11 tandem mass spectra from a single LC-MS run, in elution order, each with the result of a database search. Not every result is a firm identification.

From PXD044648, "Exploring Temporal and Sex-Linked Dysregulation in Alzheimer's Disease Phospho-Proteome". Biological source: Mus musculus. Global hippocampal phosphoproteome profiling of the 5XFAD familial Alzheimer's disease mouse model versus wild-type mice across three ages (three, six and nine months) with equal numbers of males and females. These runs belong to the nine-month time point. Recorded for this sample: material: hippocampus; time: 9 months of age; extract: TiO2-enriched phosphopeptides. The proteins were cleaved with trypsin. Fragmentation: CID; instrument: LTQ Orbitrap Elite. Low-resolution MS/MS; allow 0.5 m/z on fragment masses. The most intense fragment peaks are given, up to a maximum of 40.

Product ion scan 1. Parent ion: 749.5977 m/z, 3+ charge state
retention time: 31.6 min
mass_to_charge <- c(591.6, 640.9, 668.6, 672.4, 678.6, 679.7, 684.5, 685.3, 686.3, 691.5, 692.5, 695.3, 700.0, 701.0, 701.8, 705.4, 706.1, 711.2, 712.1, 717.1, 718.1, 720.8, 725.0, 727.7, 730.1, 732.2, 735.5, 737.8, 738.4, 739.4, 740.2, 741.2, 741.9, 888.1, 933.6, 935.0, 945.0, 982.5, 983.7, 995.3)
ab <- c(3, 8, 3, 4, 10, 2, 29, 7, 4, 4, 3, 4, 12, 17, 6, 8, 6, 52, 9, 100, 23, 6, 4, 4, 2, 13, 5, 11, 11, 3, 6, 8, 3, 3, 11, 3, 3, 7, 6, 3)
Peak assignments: 732.2 -> b6-H2O, 933.6 -> b16-H3PO4 2+, 717.1 -> prec-H3PO4 3+
Putative peptide: KDDS[+79.9663]HSAEDS[+79.9663]EDEKDDHK
Confidence: low
Alternative assignments: KDDSHS[+79.9663]AEDS[+79.9663]EDEKDDHK [very low]; KDDS[+79.9663]HS[+79.9663]AEDSEDEKDDHK [very low]
These differ only in where the modification sits.

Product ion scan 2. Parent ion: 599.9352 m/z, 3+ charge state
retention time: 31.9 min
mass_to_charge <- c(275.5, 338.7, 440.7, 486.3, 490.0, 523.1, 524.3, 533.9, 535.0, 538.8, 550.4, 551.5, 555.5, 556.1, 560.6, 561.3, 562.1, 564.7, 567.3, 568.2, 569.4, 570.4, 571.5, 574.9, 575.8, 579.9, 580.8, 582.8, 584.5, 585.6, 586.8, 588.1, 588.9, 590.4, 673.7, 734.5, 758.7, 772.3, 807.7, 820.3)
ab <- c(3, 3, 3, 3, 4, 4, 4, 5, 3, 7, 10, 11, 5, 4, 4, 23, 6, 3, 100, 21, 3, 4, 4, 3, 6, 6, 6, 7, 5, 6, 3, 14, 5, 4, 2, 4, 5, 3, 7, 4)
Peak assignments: 820.3 -> y9, 551.5 -> b17 3+, 440.7 -> b9-H3PO4 2+, 588.1 -> b11-H2O 2+ or y7-NH3, 567.3 -> prec-H3PO4 3+
Putative peptide: GRAS[+79.9663]SHSSQSQGGGSVTK
Confidence: very low
Alternative assignments: GRASSHS[+79.9663]SQSQGGGSVTK [very low]; GRASSHSS[+79.9663]QSQGGGSVTK [very low]; GRASS[+79.9663]HSSQSQGGGSVTK [very low]
These differ only in where the modification sits.

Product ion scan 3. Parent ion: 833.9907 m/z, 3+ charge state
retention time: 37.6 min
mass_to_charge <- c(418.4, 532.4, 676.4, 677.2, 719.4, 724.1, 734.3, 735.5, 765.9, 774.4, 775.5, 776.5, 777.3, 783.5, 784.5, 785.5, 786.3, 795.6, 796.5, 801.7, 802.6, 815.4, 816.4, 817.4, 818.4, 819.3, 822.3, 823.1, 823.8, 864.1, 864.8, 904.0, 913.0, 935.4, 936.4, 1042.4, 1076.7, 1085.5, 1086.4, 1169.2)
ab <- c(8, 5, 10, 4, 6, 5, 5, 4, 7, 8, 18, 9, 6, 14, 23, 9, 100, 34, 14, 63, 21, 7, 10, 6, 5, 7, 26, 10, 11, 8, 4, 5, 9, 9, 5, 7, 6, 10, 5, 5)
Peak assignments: 418.4 -> y4, 532.4 -> y5, 676.4 -> y7, 783.5 -> b14 2+, 913.0 -> b16 2+, 819.3 -> y8-NH3, 815.4 -> b7-H2O, 816.4 -> b7-NH3, 734.3 -> b14-H3PO4 2+, 774.4 -> b14-H2O 2+, 823.8 -> b15-H2O 2+, 864.1 -> b16-H3PO4 2+, 904.0 -> b16-H2O 2+, 935.4 -> y9 or y18 2+, 801.7 -> prec-H3PO4 3+, 677.2 -> y7 isotope, 817.4 -> b7-NH3 isotope
Putative peptide: HT[+79.9663]PNTSDNEGSDTEVC[+57.0215]GSNSPSK
Confidence: low
Alternative assignments: HTPNTS[+79.9663]DNEGSDTEVC[+57.0215]GSNSPSK [very low]; HTPNT[+79.9663]SDNEGSDTEVC[+57.0215]GSNSPSK [very low]; HTPNTSDNEGS[+79.9663]DTEVC[+57.0215]GSNSPSK [very low]
These differ only in where the modification sits.

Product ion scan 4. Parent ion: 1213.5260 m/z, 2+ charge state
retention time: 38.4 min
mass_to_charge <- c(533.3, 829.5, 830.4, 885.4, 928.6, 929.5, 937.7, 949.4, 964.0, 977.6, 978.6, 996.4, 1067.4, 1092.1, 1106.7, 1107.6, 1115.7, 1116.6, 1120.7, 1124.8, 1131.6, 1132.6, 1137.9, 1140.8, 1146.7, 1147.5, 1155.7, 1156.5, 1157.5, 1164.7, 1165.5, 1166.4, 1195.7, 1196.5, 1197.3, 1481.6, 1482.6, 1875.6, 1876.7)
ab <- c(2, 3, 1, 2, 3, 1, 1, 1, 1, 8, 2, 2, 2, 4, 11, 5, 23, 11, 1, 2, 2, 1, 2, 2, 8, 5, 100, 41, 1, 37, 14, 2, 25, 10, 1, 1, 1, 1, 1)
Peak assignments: 533.3 -> y4, 829.5 -> y7, 996.4 -> y8, 1067.4 -> y9, 977.6 -> y17 2+, 928.6 -> y17-H3PO4 2+, 949.4 -> b10-H3PO4, 1131.6 -> b21-H2O 2+, 1164.7 -> prec-H3PO4 2+, 830.4 -> y7 isotope
Putative peptide: ENSAAPS[+79.9663]PGRPQSAS[+79.9663]PAKEEQK
Confidence: low
Alternative assignments: ENSAAPSPGRPQS[+79.9663]AS[+79.9663]PAKEEQK [very low]
These differ only in where the modification sits.

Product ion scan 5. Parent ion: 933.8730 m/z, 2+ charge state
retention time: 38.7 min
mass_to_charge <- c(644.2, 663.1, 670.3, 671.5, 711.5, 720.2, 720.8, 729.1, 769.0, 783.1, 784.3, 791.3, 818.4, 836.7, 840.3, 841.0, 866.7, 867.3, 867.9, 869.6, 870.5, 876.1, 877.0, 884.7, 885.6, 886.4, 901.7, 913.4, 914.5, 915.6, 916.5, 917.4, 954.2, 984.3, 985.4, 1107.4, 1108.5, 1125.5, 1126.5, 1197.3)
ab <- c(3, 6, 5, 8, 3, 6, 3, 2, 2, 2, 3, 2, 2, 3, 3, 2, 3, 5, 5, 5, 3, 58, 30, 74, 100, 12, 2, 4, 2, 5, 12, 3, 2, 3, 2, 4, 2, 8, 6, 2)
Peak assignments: 670.3 -> y6, 784.3 -> y7, 913.4 -> y8, 1125.5 -> y10, 876.1 -> y15 2+, 1107.4 -> y10-H2O, 644.2 -> b6-H3PO4, 884.7 -> prec-H3PO4 2+, 914.5 -> y8 isotope, 1126.5 -> y10 isotope
Putative peptide: DKDSS[+79.9663]EPDENPATEPR
Confidence: low
Alternative assignments: DKDS[+79.9663]SEPDENPATEPR [very low]
These differ only in where the modification sits.

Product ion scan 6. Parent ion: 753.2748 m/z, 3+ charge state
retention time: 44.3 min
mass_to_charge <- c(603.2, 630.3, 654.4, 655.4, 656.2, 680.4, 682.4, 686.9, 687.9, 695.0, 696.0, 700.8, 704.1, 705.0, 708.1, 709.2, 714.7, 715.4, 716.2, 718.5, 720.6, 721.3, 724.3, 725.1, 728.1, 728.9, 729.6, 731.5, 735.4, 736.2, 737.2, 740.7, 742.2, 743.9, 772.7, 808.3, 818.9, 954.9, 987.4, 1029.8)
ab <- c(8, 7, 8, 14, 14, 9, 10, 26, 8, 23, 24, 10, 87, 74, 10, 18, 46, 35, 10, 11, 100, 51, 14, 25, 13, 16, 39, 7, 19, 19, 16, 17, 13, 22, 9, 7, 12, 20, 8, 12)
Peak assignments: 630.3 -> y5, 704.1 -> y11 2+, 818.9 -> y13 2+, 954.9 -> y16 2+, 731.5 -> b13 2+, 987.4 -> y17-H3PO4 2+, 682.4 -> b13-H3PO4 2+, 720.6 -> prec-H3PO4 3+
Putative peptide: SVYSGQDDES[+79.9663]PESS[+79.9663]PEEQK
Confidence: medium
Alternative assignments: SVYSGQDDES[+79.9663]PES[+79.9663]SPEEQK [very low]
These differ only in where the modification sits.

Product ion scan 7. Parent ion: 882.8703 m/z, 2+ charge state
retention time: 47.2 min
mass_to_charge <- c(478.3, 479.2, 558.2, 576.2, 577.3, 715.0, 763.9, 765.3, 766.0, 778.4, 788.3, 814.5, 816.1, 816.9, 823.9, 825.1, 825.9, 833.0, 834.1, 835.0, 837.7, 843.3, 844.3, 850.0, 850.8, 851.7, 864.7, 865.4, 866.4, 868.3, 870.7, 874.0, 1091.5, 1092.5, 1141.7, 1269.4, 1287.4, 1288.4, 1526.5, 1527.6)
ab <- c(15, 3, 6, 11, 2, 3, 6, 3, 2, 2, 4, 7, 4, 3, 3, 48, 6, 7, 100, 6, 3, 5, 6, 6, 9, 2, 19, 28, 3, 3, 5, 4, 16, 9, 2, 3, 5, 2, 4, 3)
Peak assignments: 478.3 -> y4, 778.4 -> y7, 1091.5 -> y10, 1526.5 -> y14, 763.9 -> y14 2+, 814.5 -> y15 2+, 1287.4 -> b12, 715.0 -> y14-H3PO4 2+, 765.3 -> y15-H3PO4 2+, 788.3 -> b8-H3PO4, 868.3 -> b8-H2O, 1269.4 -> b12-H2O, 576.2 -> b6-H3PO4 or y5-NH3, 834.1 -> prec-H3PO4 2+, 874.0 -> prec-H2O 2+, 1092.5 -> y10 isotope, 1288.4 -> b12 isotope, 1527.6 -> y14 isotope
Putative peptide: HTGPNS[+79.9663]PDTANDGFVR
Confidence: fairly high
Intensity explained: 53%
Cleavages seen: 5 of 15
Order not shown by the fragments: G3-S6, P7-T9, A10-D12, G13-R16

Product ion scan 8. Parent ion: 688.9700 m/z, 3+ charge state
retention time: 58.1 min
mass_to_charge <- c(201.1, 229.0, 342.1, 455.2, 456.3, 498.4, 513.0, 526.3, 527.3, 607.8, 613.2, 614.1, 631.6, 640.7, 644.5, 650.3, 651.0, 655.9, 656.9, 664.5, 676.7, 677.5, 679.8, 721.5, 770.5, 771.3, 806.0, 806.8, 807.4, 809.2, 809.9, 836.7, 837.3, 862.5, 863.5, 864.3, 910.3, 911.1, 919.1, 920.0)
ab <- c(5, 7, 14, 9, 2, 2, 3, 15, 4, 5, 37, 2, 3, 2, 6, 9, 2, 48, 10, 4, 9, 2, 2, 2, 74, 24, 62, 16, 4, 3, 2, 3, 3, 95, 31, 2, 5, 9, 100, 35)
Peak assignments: 770.5 -> y14 2+, 806.0 -> y15 2+, 862.5 -> y16 2+, 919.1 -> y17 2+, 613.2 -> y17 3+, 229.0 -> b2, 342.1 -> b3, 455.2 -> b4, 526.3 -> b5, 911.1 -> b18-H3PO4 2+, 201.1 -> a2, 498.4 -> a5, 676.7 -> b12 2+ or b13-H3PO4 2+, 655.9 -> prec-H3PO4 3+, 456.3 -> b4 isotope, 527.3 -> b5 isotope
Putative peptide: DIILAPESC[+57.0215]EGS[+79.9663]PSSAHSK
Confidence: low
Alternative assignments: DIILAPESC[+57.0215]EGSPSSAHS[+79.9663]K [very low]; DIILAPESC[+57.0215]EGSPSS[+79.9663]AHSK [very low]; DIILAPESC[+57.0215]EGSPS[+79.9663]SAHSK [very low]
These differ only in where the modification sits.

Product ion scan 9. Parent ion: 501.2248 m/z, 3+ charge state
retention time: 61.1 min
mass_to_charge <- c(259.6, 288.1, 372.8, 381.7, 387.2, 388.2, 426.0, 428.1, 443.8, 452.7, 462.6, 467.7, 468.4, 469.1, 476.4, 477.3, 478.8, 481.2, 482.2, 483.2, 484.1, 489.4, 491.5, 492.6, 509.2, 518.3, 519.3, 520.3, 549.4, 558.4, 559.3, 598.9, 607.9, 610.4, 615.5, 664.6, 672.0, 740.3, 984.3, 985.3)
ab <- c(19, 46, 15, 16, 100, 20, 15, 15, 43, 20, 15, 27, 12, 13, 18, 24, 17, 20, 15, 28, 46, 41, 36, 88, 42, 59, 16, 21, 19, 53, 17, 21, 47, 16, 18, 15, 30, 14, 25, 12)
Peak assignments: 288.1 -> y2, 387.2 -> y3, 518.3 -> y4, 259.6 -> y4 2+, 381.7 -> y6 2+, 489.4 -> y8 2+, 740.3 -> b6, 428.1 -> b7 2+, 984.3 -> b8, 492.6 -> b8 2+, 558.4 -> b9 2+, 607.9 -> b10 2+, 664.6 -> b11 2+, 443.8 -> b8-H3PO4 2+, 509.2 -> b9-H3PO4 2+, 549.4 -> b9-H2O 2+, 598.9 -> b10-H2O 2+, 615.5 -> b11-H3PO4 2+, 388.2 -> y3 isotope, 519.3 -> y4 isotope, 985.3 -> b8 isotope
Putative peptide: KDS[+79.9663]ISEDEMVLR
Confidence: fairly high
Alternative assignments: KDSIS[+79.9663]EDEMVLR [very low]
These differ only in where the modification sits.
Intensity explained: 64%
Cleavages seen: 7 of 11
Order not shown by the fragments: K1-I4, S5-E6

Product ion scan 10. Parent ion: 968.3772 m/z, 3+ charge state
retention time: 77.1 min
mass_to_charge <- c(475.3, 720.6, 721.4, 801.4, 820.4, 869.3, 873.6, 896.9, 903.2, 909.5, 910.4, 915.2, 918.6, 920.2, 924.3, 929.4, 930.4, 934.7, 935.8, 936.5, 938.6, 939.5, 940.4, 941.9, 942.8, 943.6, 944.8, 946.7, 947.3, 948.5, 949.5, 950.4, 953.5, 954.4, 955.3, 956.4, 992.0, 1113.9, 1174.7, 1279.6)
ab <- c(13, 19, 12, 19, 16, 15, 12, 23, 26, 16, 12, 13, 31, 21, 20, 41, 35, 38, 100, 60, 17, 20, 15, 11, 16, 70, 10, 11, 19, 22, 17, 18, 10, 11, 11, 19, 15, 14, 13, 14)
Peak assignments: 475.3 -> y4, 820.4 -> y13 2+, 1113.9 -> y18 2+, 954.4 -> b16-H2O 2+, 1279.6 -> y21 2+ or b22-H3PO4 2+, 935.8 -> prec-H3PO4 3+
Putative peptide: DVMSDETNNEETES[+79.9663]PS[+79.9663]QEFVNITK
Confidence: low
Alternative assignments: DVMSDETNNEETES[+79.9663]PSQEFVNIT[+79.9663]K [very low]; DVMSDETNNEET[+79.9663]ES[+79.9663]PSQEFVNITK [very low]; DVMS[+79.9663]DETNNEETES[+79.9663]PSQEFVNITK [very low]
These differ only in where the modification sits.

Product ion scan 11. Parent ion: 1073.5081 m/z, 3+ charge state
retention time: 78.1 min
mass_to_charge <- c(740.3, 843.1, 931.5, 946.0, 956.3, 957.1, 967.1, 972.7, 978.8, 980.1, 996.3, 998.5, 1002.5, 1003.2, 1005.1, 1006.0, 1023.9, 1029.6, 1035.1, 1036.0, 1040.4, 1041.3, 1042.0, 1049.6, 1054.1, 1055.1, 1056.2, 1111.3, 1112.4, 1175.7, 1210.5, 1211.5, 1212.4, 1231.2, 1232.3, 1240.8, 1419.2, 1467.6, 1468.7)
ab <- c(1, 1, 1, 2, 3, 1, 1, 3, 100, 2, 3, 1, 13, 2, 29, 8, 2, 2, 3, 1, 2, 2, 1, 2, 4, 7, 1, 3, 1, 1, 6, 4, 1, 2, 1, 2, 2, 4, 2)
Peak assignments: 1005.1 -> y18 2+, 978.8 -> y26 3+, 1002.5 -> y27 3+, 1210.5 -> b11, 1211.5 -> b11 isotope
Putative peptide: DVAPPMEEEIVPGNDTTS[+79.9663]PKETETTLPIK
Confidence: low
Alternative assignments: DVAPPMEEEIVPGNDTTSPKETETT[+79.9663]LPIK [very low]; DVAPPMEEEIVPGNDTTSPKETET[+79.9663]TLPIK [very low]; DVAPPMEEEIVPGNDTTSPKET[+79.9663]ETTLPIK [very low]
These differ only in where the modification sits.